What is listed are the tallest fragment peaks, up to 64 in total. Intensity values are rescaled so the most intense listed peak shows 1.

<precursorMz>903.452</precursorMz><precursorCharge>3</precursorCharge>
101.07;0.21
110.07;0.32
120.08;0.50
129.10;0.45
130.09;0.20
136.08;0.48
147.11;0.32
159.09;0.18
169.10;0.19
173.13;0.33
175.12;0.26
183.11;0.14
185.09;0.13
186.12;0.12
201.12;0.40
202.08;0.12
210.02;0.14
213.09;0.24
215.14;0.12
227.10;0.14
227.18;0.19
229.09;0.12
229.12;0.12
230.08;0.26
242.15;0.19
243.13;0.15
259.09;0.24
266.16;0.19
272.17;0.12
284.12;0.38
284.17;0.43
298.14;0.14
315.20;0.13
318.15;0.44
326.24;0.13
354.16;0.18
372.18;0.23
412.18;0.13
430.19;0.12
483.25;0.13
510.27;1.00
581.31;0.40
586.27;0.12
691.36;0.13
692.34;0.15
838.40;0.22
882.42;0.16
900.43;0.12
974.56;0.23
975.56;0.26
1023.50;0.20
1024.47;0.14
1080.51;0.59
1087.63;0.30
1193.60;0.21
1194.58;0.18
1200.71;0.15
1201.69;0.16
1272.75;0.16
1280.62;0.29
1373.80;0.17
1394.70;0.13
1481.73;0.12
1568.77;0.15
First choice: LSN[Deamidated]NVEELLQSSLSLGGQEQAPEHK, probability 80% / LSNN[Deamidated]VEELLQSSLSLGGQEQAPEHK, probability 20%
Same sequence; the site is what is uncertain.
Ions assigned for the leading candidate: 147.11 (y1 +K), 284.17 (y2 +H), 510.27 (y4 +PE), 581.31 (y5 +A), 838.40 (y7 +EQ), 1023.50 (y9 +GQ), 1080.51 (y10 +G), 1193.60 (y11 +L), 1280.62 (y12 +S), 201.12 (b2 +LS), 430.19 (b4 +N[Deamidated]N), 900.43 (b8), 129.10 (y1-18), 130.09 (y1-17), 266.16 (y2-18), 691.36 (y6-18), 692.34 (y6-17), 183.11 (b2-18), 298.14 (b3-18), 412.18 (b4-18), 882.42 (b8-18), 173.13 (a2), 169.10 (int(AP)), 202.08 (int(N[Deamidated]N-28)), 215.14 (int(EL-28)), 227.10 (int(PE)), 227.18 (int(LL)), 229.12 (int(VE)), 230.08 (int(N[Deamidated]N)), 242.15 (int(LQ)), 243.13 (int(EL)), 259.09 (int(EE)), 354.16 (int(EEL-18)), 372.18 (int(EEL)), 101.07 (Q immonium), 110.07 (H immonium)

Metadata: Sample source (organism): Homo sapiens. The peptides come from proteins digested with trypsin. The data were collected using HCD fragmentation.